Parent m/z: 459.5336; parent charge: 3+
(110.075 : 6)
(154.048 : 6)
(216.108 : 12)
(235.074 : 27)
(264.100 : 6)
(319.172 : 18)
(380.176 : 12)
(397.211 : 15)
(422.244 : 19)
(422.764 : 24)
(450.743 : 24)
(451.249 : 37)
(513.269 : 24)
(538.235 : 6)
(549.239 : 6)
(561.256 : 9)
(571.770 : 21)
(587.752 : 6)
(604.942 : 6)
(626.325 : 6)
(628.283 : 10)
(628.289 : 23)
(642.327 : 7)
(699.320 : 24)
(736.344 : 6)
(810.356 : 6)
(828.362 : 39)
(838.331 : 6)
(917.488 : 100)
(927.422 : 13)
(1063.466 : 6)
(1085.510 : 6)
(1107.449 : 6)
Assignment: SM[Oxidation]TNVEADGHSGR (confident, 99%)
Calculated mass: 1375.5786 Da; Matched intensity: 30%; Cleavages seen: 6 of 12; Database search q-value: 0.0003; Precursor neutral mass: 1375.579 Da
Peak labels: b(2) 235.074; y(3) 319.172; b(5) 549.239; y(11)++ 571.770; y(6) 628.283; y(7) 699.320; y(8)-H2O 810.356; y(8) 828.362; y(9) 927.422

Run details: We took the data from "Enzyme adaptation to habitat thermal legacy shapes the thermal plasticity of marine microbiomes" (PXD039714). The sample: organism: marine sediment microbial community; material: marine sediment proteome. Protease: trypsin. Spectrometer: TripleTOF 5600.